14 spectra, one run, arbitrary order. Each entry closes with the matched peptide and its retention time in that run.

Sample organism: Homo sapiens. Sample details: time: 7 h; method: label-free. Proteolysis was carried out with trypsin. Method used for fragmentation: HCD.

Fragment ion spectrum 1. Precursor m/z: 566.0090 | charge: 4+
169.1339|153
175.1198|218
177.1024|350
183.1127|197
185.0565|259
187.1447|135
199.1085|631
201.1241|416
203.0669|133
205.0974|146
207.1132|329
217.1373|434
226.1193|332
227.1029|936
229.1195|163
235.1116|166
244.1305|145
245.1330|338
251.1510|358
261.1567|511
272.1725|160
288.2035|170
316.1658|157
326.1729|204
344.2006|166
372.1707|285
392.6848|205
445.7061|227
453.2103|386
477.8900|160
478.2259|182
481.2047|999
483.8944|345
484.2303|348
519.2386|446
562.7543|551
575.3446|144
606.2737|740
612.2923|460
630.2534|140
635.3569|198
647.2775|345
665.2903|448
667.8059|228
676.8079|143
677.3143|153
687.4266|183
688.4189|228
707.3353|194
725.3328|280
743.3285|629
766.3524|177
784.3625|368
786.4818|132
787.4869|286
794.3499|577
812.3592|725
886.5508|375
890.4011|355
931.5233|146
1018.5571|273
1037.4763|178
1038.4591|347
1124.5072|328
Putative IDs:
1. DDLHPSFPEVSFFHSEENK	99%
Interpreted peaks: y2 = 261.1567; y4 = 519.2386; y5 = 606.2737; y6 = 743.3285; y6^2 = 372.1707; y7 = 890.4011; y7^2 = 445.7061; y8 = 1037.4763; y9 = 1124.5072; y9^2 = 562.7543; y10^2 = 612.2923; y11^2 = 676.8079; y12^2 = 725.3328; y12^3 = 483.8944; b4 = 481.2047; b6 = 665.2903; b7 = 812.3592; b9 = 1038.4591; y2-NH3 = 244.1305; y11-H2O^2 = 667.8059; b6-H2O = 647.2775; b7-H2O = 794.3499; b12-H2O^2 = 677.3143; a2 = 203.0669; a4 = 453.2103; a7 = 784.3625; PE-CO internal = 199.1085; DL-CO internal = 201.1241; PE internal = 227.1029; DL internal = 229.1195; LH internal = 251.1510; PEV internal = 326.1729; y12^3+i = 484.2303
tR = 82.8 min

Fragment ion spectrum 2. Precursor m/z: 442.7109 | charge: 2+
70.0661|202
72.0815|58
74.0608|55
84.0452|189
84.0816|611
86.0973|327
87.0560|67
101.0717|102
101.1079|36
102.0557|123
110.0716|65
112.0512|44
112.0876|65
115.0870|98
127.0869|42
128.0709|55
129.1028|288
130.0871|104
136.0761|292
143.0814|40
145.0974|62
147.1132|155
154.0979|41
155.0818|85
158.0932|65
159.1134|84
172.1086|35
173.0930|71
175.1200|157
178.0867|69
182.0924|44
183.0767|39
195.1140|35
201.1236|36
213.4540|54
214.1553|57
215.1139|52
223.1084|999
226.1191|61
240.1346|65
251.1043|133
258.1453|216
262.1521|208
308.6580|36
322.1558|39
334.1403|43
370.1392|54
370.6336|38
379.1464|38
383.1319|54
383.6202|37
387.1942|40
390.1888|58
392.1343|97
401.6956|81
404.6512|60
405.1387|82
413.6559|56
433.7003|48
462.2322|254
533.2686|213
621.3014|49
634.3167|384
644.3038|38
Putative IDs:
1. SYTAAESR	98%
Interpreted peaks: y1 = 175.1200; y2 = 262.1521; y4 = 462.2322; y5 = 533.2686; y6 = 634.3167; b2 = 251.1043; y1-NH3 = 158.0932; y6-H2O^2 = 308.6580; y7-H2O^2 = 390.1888; b3-H2O = 334.1403; a2 = 223.1084; p-H2O^2 = 433.7003; T immonium = 74.0608; E-H2O immonium = 84.0452; E immonium = 102.0557; R-NH3 immonium = 112.0876; Y immonium = 136.0761
tR = 13.5 min

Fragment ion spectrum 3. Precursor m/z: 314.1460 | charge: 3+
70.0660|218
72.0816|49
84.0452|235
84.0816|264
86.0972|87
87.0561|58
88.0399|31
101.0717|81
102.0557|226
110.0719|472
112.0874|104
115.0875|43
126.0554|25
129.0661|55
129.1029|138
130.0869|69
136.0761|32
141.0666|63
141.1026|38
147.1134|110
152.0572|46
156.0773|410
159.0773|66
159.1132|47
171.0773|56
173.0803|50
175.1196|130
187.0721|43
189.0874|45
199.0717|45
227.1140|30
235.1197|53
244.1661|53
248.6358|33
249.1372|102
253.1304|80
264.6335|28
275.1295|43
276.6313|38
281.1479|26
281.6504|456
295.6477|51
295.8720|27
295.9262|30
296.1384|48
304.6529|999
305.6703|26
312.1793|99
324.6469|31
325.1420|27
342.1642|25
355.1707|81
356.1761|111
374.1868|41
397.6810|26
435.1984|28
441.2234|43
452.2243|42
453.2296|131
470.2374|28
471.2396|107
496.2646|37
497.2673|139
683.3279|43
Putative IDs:
1. AGENQEHR	99%
Interpreted peaks: y1 = 175.1196; y2 = 312.1793; y3 = 441.2234; y5 = 683.3279; y5^2 = 342.1642; y7^2 = 435.1984; b2 = 129.0661; y4-NH3^2 = 276.6313; y6-H2O^2 = 397.6810; a2 = 101.0717; E-H2O immonium = 84.0452; N immonium = 87.0561; E immonium = 102.0557; H immonium = 110.0719; R-NH3 immonium = 112.0874
tR = 2.0 min

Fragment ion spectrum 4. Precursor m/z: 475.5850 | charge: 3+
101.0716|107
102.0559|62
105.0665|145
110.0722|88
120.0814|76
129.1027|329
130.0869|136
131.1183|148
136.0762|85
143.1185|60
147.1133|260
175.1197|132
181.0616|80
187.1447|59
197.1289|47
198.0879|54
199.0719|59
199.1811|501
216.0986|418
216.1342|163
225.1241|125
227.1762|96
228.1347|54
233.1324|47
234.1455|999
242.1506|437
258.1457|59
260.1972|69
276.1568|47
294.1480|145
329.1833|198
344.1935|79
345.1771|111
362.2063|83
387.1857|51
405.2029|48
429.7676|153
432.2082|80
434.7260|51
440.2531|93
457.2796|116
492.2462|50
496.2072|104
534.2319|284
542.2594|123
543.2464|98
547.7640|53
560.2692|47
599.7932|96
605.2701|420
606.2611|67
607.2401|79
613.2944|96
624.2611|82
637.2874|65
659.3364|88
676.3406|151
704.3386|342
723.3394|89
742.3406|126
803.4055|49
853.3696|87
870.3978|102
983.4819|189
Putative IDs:
1. IISQLQEAHEEK	99%
Interpreted peaks: y1 = 147.1133; y2 = 276.1568; y3 = 405.2029; y4 = 542.2594; y5 = 613.2944; y6 = 742.3406; y7 = 870.3978; y8 = 983.4819; y8^2 = 492.2462; y10^2 = 599.7932; b2 = 227.1762; y1-H2O = 129.1027; y1-NH3 = 130.0869; y2-H2O = 258.1457; y3-H2O = 387.1857; y7-NH3 = 853.3696; y9-NH3^2 = 547.7640; a2 = 199.1811; ISQ internal = 329.1833; Q immonium = 101.0716; E immonium = 102.0559; H immonium = 110.0722
Probably co-isolated: RFDDAVVQSDM[Oxidation]K [z=3] - y2 = 294.1480; y4 = 496.2072; b4 = 534.2319; b5 = 605.2701; b6 = 704.3386; y6 = 723.3394; b7 = 803.4055
tR = 32.8 min

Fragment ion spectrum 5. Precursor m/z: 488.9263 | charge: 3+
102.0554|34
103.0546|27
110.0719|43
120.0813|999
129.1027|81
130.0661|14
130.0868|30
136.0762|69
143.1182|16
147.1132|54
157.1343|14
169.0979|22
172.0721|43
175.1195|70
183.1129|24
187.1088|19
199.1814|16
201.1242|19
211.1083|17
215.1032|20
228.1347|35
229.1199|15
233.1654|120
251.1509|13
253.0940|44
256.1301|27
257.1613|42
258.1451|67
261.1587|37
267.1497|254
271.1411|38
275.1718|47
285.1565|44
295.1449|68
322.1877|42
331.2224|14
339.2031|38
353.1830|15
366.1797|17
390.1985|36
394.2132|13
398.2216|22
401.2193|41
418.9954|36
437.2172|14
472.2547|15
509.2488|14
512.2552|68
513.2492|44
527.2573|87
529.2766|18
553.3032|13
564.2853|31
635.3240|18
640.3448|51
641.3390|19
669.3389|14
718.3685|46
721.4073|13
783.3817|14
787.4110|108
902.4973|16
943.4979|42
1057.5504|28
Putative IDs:
1. FFLNGVFIHDQK	99%
Interpreted peaks: y1 = 147.1132; y2 = 275.1718; y3 = 390.1985; y4 = 527.2573; y5 = 640.3448; y6 = 787.4110; y6^2 = 394.2132; y8 = 943.4979; y8^2 = 472.2547; y9 = 1057.5504; y9^2 = 529.2766; b2 = 295.1449; y1-H2O = 129.1027; y1-NH3 = 130.0868; y2-H2O = 257.1613; y2-NH3 = 258.1451; y4-H2O = 509.2488; a2 = 267.1497; NG internal = 172.0721; LN internal = 228.1347; FL-CO internal = 233.1654; IH internal = 251.1509; HD internal = 253.0940; FL internal = 261.1587; NGV internal = 271.1411; LNG internal = 285.1565; IHD internal = 366.1797; FIH internal = 398.2216; FIHD internal = 513.2492; H immonium = 110.0719; F immonium = 120.0813
tR = 83.4 min

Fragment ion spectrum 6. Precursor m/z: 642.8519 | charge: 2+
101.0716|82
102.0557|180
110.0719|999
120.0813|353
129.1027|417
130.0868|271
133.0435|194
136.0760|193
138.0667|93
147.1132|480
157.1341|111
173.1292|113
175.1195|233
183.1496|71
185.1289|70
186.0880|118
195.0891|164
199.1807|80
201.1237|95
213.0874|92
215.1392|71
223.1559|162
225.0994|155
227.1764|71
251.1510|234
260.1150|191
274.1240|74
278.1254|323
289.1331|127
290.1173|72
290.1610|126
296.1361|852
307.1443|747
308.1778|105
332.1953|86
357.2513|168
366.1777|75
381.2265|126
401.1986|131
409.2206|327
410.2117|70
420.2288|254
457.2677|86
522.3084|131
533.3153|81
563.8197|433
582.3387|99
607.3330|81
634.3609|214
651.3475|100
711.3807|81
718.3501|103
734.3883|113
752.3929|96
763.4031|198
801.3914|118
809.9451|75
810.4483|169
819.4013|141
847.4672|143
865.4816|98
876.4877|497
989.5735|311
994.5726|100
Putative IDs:
1. ASHLLETLLC[Carbamidomethyl]K	99%
Interpreted peaks: y1 = 147.1132; y2 = 307.1443; y3 = 420.2288; y4 = 533.3153; y5 = 634.3609; y6 = 763.4031; y7 = 876.4877; y8 = 989.5735; y9^2 = 563.8197; y10^2 = 607.3330; b3 = 296.1361; b4 = 409.2206; b5 = 522.3084; b6 = 651.3475; b7 = 752.3929; b8 = 865.4816; y1-H2O = 129.1027; y1-NH3 = 130.0868; y2-H2O = 289.1331; y2-NH3 = 290.1173; b3-H2O = 278.1254; b7-H2O = 734.3883; b8-H2O = 847.4672; a4 = 381.2265; LL-CO internal = 199.1807; TL internal = 215.1392; HL-CO internal = 223.1559; SH internal = 225.0994; LL internal = 227.1764; HL internal = 251.1510; LC[Carbamidomethyl] internal = 274.1240; LLET internal = 457.2677; E immonium = 102.0557; H immonium = 110.0719; C(cam) immonium = 133.0435
Probably co-isolated: HGLPPSETIAIVEHINAK [z=3] - b2 = 195.0891; y3 = 332.1953; y5 = 582.3387; y6 = 711.3807; b7 = 718.3501; y7 = 810.4483; b8 = 819.4013; y9 = 994.5726
tR = 72.7 min

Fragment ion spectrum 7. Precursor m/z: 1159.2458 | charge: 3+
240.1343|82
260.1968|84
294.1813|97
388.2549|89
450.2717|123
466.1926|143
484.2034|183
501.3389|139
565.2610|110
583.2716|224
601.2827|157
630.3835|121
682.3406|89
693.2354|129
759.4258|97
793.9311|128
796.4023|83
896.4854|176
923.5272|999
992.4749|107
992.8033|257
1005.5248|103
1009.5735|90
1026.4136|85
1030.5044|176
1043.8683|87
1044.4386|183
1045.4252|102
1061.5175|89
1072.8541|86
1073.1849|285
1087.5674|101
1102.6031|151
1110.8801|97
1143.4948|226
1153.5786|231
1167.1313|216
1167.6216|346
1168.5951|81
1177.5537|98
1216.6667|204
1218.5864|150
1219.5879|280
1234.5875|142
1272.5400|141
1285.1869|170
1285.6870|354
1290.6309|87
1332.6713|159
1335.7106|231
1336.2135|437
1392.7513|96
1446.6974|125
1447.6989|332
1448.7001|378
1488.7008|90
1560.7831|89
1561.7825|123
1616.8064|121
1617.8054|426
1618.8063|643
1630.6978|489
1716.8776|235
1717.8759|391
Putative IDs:
1. AFEDDDITHVEGSVDPIRDIEIIHEELQLK	99%
Interpreted peaks: y2 = 260.1968; y3 = 388.2549; y4 = 501.3389; y5 = 630.3835; y6 = 759.4258; y7 = 896.4854; y8 = 1009.5735; y15^2 = 923.5272; y19^2 = 1102.6031; y20^2 = 1167.1313; y21^2 = 1216.6667; y22^2 = 1285.1869; y23^2 = 1335.7106; b6 = 693.2354; b9 = 1044.4386; b10 = 1143.4948; b11 = 1272.5400; b15 = 1630.6978; b21^2 = 1177.5537; b23^2 = 1290.6309; b9-H2O = 1026.4136; p-NH3^3 = 1153.5786; y22^2+i = 1285.6870; y23^2+i = 1336.2135
Probably co-isolated: EDVGTVVGIDLGTTYSC[Carbamidomethyl]VGVFK [z=2] - y2 = 294.1813; y4 = 450.2717; b6 = 601.2827; y7 = 796.4023; y11 = 1218.5864; y13 = 1446.6974; y15 = 1616.8064
tR = 96.9 min

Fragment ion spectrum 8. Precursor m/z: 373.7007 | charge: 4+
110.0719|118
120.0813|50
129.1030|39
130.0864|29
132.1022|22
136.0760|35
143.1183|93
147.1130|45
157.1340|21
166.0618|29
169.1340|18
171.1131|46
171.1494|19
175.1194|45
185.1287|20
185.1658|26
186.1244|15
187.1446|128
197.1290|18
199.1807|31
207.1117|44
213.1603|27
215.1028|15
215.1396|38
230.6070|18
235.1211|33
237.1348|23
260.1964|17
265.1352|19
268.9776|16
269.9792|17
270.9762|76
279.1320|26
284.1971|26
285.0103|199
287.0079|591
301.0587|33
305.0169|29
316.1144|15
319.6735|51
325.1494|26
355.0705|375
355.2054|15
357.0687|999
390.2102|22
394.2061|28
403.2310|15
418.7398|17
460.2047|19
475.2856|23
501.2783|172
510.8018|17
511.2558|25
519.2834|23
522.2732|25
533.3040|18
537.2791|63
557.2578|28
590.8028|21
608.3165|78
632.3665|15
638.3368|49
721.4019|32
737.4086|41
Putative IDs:
1. TLPHGAGHLAFSQR	99%
Interpreted peaks: y1 = 175.1194; y3 = 390.2102; y4 = 537.2791; y5 = 608.3165; y6 = 721.4019; y10^2 = 522.2732; y11^2 = 590.8028; y11^3 = 394.2061; b2 = 215.1396; b2-H2O = 197.1290; a2 = 187.1446; a3 = 284.1971; H immonium = 110.0719; F immonium = 120.0813
tR = 40.6 min

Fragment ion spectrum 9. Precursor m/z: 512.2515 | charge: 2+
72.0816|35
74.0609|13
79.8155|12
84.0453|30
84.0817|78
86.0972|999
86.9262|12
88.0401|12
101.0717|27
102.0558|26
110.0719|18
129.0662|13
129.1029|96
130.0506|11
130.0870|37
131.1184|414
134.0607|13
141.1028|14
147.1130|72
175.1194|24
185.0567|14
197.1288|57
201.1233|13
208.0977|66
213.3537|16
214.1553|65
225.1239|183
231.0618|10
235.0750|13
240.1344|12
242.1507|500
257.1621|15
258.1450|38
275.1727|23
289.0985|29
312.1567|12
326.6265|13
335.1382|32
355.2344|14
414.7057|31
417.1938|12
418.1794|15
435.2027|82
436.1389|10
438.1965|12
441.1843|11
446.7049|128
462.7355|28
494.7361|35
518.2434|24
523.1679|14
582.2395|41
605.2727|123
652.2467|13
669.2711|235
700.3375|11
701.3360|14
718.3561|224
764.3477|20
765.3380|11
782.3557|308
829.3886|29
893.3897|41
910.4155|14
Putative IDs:
1. LQISM[Oxidation]C[Carbamidomethyl]QK	99%
Interpreted peaks: y1 = 147.1130; y2 = 275.1727; y3 = 435.2027; y4 = 582.2395; y5 = 669.2711; y5^2 = 335.1382; y6 = 782.3557; y7 = 910.4155; b2 = 242.1507; b3 = 355.2344; y1-H2O = 129.1029; y1-NH3 = 130.0870; y2-H2O = 257.1621; y2-NH3 = 258.1450; y3-H2O = 417.1938; y3-NH3 = 418.1794; y4-CH4SO = 518.2434; y5-CH4SO = 605.2727; y5-NH3 = 652.2467; y5-NH3^2 = 326.6265; y6-CH4SO = 718.3561; y6-H2O = 764.3477; y7-NH3 = 893.3897; y7-H2O^2 = 446.7049; b2-NH3 = 225.1239; a2 = 214.1553; IS internal = 201.1233; SM[Oxidation] internal = 235.0750; C[Carbamidomethyl]Q internal = 289.0985; SM[Oxidation]C[Carbamidomethyl]Q internal = 523.1679; Q-NH3 immonium = 84.0453; K-NH3 immonium = 84.0817; L/I immonium = 86.0972; Q immonium = 101.0717
tR = 26.6 min

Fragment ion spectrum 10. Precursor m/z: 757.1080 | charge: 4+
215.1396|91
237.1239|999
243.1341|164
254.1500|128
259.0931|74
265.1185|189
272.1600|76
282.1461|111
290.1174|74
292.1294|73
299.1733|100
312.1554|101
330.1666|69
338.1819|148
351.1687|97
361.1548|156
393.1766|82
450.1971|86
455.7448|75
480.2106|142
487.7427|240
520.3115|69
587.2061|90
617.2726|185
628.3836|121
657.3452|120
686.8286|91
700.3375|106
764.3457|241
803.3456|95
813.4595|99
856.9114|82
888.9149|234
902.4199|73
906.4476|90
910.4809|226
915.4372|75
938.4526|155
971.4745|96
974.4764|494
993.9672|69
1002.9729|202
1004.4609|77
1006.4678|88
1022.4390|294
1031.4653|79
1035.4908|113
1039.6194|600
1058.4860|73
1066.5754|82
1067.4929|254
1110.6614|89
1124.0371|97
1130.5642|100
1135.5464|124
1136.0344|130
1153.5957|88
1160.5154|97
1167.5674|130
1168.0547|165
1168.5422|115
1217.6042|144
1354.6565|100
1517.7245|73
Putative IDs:
1. TYQGLESLEEVC[Carbamidomethyl]VYHSGVPIFHEGM[Oxidation]K	99%
Interpreted peaks: y3 = 351.1687; y4 = 480.2106; y5 = 617.2726; y6 = 764.3457; y8 = 974.4764; y8^2 = 487.7427; y10 = 1130.5642; y11 = 1217.6042; y12 = 1354.6565; y13 = 1517.7245; y15^2 = 888.9149; y16^2 = 938.4526; y17^2 = 1002.9729; y18^2 = 1067.4929; y19^2 = 1124.0371; y20^2 = 1167.5674; b2 = 265.1185; b3 = 393.1766; b4 = 450.1971; y6-CH4SO = 700.3375; y8-CH4SO = 910.4809; y8-CH4SO^2 = 455.7448; y10-CH4SO = 1066.5754; y11-CH4SO = 1153.5957; y15-CH4SO^2 = 856.9114; y16-CH4SO^2 = 906.4476; y17-H2O^2 = 993.9672; y18-CH4SO^2 = 1035.4908; y18-H2O^2 = 1058.4860; y20-CH4SO^2 = 1135.5464; b9-NH3 = 1004.4609; a2 = 237.1239; LE-CO internal = 215.1396; LE internal = 243.1341; GVP internal = 254.1500; EE internal = 259.0931; YQ internal = 292.1294; QGL internal = 299.1733; LES-H2O internal = 312.1554; LES internal = 330.1666
tR = 87.1 min

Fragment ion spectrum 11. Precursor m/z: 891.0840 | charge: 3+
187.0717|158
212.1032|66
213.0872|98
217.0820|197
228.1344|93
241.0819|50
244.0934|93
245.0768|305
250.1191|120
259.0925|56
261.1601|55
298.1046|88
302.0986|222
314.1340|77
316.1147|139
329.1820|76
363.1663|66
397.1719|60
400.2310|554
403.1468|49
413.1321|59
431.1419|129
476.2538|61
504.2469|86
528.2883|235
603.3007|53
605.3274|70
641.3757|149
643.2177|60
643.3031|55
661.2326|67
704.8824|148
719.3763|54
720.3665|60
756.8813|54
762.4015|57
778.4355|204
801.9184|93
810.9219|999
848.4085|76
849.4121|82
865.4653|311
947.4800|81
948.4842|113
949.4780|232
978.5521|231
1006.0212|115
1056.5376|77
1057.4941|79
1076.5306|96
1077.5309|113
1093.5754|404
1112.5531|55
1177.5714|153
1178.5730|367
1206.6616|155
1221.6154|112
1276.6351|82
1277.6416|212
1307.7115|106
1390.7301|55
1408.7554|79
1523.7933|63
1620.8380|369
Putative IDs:
1. DEGEETLNYPDTTIDLSHLQPQR	99%
Interpreted peaks: y3 = 400.2310; y4 = 528.2883; y5 = 641.3757; y6 = 778.4355; y7 = 865.4653; y8 = 978.5521; y9 = 1093.5754; y10 = 1206.6616; y11 = 1307.7115; y12 = 1408.7554; y12^2 = 704.8824; y13 = 1523.7933; y13^2 = 762.4015; y14 = 1620.8380; y14^2 = 810.9219; y16^2 = 949.4780; y17^2 = 1006.0212; y18^2 = 1056.5376; b2 = 245.0768; b3 = 302.0986; b4 = 431.1419; b6 = 661.2326; y14-H2O^2 = 801.9184; y19-NH3^2 = 1112.5531; b4-H2O = 413.1321; b6-H2O = 643.2177; a2 = 217.0820; a4 = 403.1468; EG internal = 187.0717; PD internal = 213.0872; LN internal = 228.1344; EE-H2O internal = 241.0819; EE internal = 259.0925; EGE-H2O internal = 298.1046; PDT internal = 314.1340; EGE internal = 316.1147; TLN internal = 329.1820
Probably co-isolated: GADFLVTEVENGGSLGSK [z=2] - b3 = 244.0934; b5 = 504.2469; y7 = 605.3274; y9 = 848.4085; y10 = 947.4800; y11 = 1076.5306; y12 = 1177.5714; y13 = 1276.6351
tR = 80.1 min

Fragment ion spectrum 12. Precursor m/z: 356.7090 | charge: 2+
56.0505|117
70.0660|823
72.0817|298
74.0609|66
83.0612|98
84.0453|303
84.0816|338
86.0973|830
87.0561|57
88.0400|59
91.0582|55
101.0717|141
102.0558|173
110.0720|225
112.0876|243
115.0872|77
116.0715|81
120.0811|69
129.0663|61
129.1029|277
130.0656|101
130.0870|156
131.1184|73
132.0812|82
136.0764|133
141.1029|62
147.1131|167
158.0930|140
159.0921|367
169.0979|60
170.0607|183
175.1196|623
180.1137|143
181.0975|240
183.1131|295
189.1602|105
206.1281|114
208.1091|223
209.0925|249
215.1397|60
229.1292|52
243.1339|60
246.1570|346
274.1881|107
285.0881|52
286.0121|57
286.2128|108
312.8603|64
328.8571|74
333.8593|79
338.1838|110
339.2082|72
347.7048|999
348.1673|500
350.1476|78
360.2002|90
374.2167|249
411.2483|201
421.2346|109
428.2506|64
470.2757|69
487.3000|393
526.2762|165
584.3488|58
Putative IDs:
1. AGPLQAR	95%
Interpreted peaks: y1 = 175.1196; y2 = 246.1570; y3 = 374.2167; y4 = 487.3000; y5 = 584.3488; b2 = 129.0663; y1-NH3 = 158.0930; y2-NH3 = 229.1292; y4-NH3 = 470.2757; b3-H2O = 208.1091; a2 = 101.0717; p-H2O^2 = 347.7048; P immonium = 70.0660; Q-NH3 immonium = 84.0453; L/I immonium = 86.0973; R-NH3 immonium = 112.0876
tR = 15.3 min

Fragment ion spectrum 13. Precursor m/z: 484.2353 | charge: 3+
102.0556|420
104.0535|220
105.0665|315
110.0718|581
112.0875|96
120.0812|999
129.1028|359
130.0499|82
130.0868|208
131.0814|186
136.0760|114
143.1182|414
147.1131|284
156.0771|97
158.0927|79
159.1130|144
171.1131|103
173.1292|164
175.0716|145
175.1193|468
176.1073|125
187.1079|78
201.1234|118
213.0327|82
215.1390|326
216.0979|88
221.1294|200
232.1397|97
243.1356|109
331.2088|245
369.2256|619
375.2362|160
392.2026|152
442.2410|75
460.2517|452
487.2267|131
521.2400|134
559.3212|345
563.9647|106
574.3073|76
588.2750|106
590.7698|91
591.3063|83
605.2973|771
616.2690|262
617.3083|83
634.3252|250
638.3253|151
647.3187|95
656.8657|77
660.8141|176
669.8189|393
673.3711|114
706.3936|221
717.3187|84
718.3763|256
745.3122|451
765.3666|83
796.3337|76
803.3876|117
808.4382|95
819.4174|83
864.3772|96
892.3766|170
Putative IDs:
1. RSENEEFVEVGR	99%
Interpreted peaks: y1 = 175.1193; y2 = 232.1397; y3 = 331.2088; y4 = 460.2517; y5 = 559.3212; y6 = 706.3936; b4 = 487.2267; b5 = 616.2690; b6 = 745.3122; b7 = 892.3766; y1-NH3 = 158.0927; y4-H2O = 442.2410; a5 = 588.2750; a6 = 717.3187; E immonium = 102.0556; R-NH3 immonium = 112.0875; F immonium = 120.0812
tR = 38.9 min

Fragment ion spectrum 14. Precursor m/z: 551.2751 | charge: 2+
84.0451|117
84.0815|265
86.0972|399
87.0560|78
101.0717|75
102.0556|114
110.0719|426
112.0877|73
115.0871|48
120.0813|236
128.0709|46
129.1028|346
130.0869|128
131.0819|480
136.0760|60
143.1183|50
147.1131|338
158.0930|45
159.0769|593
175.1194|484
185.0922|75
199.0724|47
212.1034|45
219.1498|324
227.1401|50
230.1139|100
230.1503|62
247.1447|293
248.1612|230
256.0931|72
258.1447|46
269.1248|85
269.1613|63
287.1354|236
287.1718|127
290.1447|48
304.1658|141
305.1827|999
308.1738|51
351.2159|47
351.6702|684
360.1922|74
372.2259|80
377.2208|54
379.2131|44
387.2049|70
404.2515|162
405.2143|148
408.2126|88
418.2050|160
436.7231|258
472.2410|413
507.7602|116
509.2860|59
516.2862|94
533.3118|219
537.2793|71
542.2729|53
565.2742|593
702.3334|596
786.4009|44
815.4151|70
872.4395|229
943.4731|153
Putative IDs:
1. SAAGLHFQDR	99%
Interpreted peaks: y1 = 175.1194; y2 = 290.1447; y3 = 418.2050; y4 = 565.2742; y5 = 702.3334; y5^2 = 351.6702; y6 = 815.4151; y6^2 = 408.2126; y7 = 872.4395; y7^2 = 436.7231; y8 = 943.4731; y8^2 = 472.2410; y9^2 = 507.7602; b2 = 159.0769; b3 = 230.1139; b4 = 287.1354; b6 = 537.2793; y1-NH3 = 158.0930; b3-H2O = 212.1034; b4-H2O = 269.1248; a2 = 131.0819; a6 = 509.2860; p-H2O^2 = 542.2729; GLH internal = 308.1738; Q-NH3 immonium = 84.0451; L/I immonium = 86.0972; Q immonium = 101.0717; H immonium = 110.0719; R-NH3 immonium = 112.0877; F immonium = 120.0813
tR = 31.7 min